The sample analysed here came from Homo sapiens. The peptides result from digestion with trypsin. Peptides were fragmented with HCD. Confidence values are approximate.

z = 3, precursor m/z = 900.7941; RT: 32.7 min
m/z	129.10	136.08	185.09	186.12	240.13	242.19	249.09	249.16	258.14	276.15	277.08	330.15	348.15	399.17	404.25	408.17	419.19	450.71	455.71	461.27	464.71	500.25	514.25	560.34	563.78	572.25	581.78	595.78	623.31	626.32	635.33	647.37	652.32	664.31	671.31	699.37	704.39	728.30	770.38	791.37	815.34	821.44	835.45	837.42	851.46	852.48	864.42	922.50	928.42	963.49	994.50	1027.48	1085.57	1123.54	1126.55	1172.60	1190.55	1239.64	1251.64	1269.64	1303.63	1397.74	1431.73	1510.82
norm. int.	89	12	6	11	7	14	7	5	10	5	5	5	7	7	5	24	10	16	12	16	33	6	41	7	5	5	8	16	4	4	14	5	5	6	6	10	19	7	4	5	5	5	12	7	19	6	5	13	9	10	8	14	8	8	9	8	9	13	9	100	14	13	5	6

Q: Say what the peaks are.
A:
m/z 276.15: y2
m/z 404.25: y3
m/z 461.27: y4
m/z 560.34: y5
m/z 647.37: y6
m/z 704.39: y7
m/z 851.46: y8
m/z 922.50: y9
m/z 1085.57: y10
m/z 1172.60: y11
m/z 1269.64: y12
m/z 635.33: y12^2+
m/z 1397.74: y13
m/z 699.37: y13^2+
m/z 1510.82: y14
m/z 277.08: b2
m/z 728.30: b6
m/z 815.34: b7
m/z 408.17: b7^2+
m/z 928.42: b8
m/z 464.71: b8^2+
m/z 1027.48: b9
m/z 514.25: b9^2+
m/z 1190.55: b10
m/z 595.78: b10^2+
m/z 1303.63: b11
m/z 652.32: b11^2+
m/z 1431.73: b12
m/z 129.10: y1-H2O
m/z 258.14: y2-H2O
m/z 1251.64: y12-H2O
m/z 626.32: y12-H2O^2+
m/z 664.31: b6-CH4SO
m/z 399.17: b7-H2O^2+
m/z 864.42: b8-CH4SO
m/z 455.71: b8-H2O^2+
m/z 963.49: b9-CH4SO
m/z 1126.55: b10-CH4SO
m/z 1239.64: b11-CH4SO
m/z 249.09: a2
m/z 185.09: internal PS
m/z 186.12: internal KG
m/z 242.19: internal LK
m/z 330.15: internal PSY-H2O
m/z 348.15: internal PSY
m/z 419.19: internal PSYA
m/z 136.08: imm(Y)

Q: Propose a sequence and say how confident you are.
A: M[Oxidation]EKGEHSIVYLKPSYAFGSVGKEK - 99%

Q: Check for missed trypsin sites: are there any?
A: No cut occurred after K3 and K22, so the count is 2.

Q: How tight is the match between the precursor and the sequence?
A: Calculated m/z 900.7949 implies an error of -0.9 ppm.

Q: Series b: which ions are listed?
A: b2, b6, b7, b8, b9, b10, b11 and b12.

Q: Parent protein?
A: Peptidyl-prolyl cis-trans isomerase FKBP4 (FKBP4, Q02790), residues 211 to 234.